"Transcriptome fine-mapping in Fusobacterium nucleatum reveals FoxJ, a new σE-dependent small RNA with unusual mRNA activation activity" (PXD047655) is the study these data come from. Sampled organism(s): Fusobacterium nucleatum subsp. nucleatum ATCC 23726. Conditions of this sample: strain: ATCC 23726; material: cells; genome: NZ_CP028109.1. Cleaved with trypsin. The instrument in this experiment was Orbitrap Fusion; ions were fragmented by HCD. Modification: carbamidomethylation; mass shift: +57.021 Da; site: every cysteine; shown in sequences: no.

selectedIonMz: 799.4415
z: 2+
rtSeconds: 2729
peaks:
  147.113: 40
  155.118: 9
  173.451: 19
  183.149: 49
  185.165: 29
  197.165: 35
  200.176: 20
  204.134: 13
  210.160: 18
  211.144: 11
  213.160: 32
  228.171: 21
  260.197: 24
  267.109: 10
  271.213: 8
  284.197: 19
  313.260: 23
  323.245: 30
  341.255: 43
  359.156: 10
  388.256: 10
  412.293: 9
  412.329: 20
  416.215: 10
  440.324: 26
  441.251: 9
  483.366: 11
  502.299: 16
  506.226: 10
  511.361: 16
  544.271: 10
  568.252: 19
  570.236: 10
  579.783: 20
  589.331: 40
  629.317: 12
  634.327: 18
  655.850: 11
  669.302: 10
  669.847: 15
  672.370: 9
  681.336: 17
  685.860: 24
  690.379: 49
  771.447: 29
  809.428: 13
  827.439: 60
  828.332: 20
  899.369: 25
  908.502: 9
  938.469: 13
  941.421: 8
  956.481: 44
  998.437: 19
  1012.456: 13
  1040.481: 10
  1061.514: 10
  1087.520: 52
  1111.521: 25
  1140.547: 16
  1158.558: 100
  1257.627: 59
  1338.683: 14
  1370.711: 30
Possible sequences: {"KVIVAMEHTSNGAIK": "99%"}
Precursor mass error: +1.7 ppm; Protein match: 3-oxoacid CoA-transferase, B subunit (dxnH2, D5RCS1); Location: 141-155; Protein's organism: Fusobacterium nucleatum; Precursor neutral mass: 1596.868 Da; Stretches of unproven order: K1-V2
Ions assigned:
- 147.113: y1
- 185.165: internal-VI-28
- 200.176: a2
- 210.160: b2-18
- 211.144: b2-17
- 213.160: internal-VI
- 228.171: b2
- 260.197: y2
- 267.109: internal-EH
- 284.197: internal-IVA
- 313.260: a3
- 323.245: b3-18
- 341.255: b3
- 388.256: y4
- 412.329: a4
- 440.324: b4
- 483.366: a5
- 502.299: y5
- 511.361: b5
- 579.783: y11(2+)
- 589.331: y6
- 629.317: y12(2+)
- 634.327: b12(2+)
- 669.847: b13(2+)
- 672.370: y7-18
- 685.860: y13(2+)
- 690.379: y7
- 771.447: b7
- 809.428: y8-18
- 827.439: y8
- 908.502: b8
- 938.469: y9-18
- 956.481: y9
- 1087.520: y10
- 1140.547: y11-18
- 1158.558: y11
- 1257.627: y12
- 1338.683: b13
- 1370.711: y13